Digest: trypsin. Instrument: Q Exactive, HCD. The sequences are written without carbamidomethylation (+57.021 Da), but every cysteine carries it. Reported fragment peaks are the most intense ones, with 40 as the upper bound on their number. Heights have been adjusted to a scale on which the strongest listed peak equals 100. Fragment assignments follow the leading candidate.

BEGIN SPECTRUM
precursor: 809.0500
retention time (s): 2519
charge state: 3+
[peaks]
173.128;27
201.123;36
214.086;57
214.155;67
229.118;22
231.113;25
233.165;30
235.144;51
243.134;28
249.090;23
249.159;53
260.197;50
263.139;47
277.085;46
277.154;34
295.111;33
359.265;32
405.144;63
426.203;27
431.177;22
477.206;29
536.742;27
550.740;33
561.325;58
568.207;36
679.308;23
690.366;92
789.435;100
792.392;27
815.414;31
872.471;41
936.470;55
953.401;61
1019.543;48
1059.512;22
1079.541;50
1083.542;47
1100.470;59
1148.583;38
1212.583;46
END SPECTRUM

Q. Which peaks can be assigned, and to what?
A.
260.197 → y2 +LK
359.265 → y3 +V
561.325 → y5 +SD
690.366 → y6 +E
789.435 → y7 +V
936.470 → y8 +M(ox)
1083.542 → y9 +F
1212.583 → y10 +E
277.085 → b2 +M(ox)E
405.144 → b3 +Q
568.207 → b4 +Y
953.401 → b7 +KQE
477.206 → b7++
1100.470 → b8 +F
550.740 → b8++
872.471 → y8-CH4SO
1019.543 → y9-CH4SO
1148.583 → y10-CH4SO
792.392 → y13-H2O++
249.090 → a2
201.123 → int(VE-CO)
229.118 → int(VE)
243.134 → int(IE)
295.111 → int(FM(ox))
431.177 → int(VESD)

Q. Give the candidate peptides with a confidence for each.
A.
1. M(ox)EQYKQEFIEFM(ox)VESDVLK (99%)

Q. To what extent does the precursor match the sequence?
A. The calculated m/z comes out at 809.0482, for an error of +2.2 ppm.

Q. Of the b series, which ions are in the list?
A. b2, b3, b4, b7 and b8.

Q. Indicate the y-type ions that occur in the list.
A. y2, y3, y5, y6, y7, y8, y9 and y10.